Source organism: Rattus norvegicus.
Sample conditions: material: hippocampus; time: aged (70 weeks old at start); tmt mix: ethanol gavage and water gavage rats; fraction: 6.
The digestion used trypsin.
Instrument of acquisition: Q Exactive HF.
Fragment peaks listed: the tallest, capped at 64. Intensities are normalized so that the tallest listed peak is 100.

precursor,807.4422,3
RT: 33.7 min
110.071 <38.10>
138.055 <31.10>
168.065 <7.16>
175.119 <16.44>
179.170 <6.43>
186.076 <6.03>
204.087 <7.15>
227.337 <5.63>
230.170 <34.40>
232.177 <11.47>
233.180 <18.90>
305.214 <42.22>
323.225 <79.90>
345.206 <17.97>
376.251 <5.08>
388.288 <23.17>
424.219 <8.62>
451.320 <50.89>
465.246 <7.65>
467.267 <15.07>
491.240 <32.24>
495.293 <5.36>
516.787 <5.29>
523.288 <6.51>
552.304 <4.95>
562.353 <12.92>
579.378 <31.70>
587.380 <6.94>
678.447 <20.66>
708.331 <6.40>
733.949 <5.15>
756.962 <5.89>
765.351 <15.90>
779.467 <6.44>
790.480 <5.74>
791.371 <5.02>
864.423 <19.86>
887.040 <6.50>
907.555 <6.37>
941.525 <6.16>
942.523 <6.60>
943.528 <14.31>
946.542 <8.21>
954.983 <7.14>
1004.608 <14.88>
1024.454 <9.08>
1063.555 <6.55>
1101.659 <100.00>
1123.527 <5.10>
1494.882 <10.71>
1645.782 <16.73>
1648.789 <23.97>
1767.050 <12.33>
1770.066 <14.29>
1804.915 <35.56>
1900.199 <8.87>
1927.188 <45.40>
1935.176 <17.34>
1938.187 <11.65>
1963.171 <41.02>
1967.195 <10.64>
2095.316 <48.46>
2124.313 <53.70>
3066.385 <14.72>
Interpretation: (+304.21)-NPVHNGHALLMQDTHK(+304.21) 60%
Peak annotations: imm(H) 110.071, tag ion 305.214, y1 451.320, a3 587.380, y6 1063.555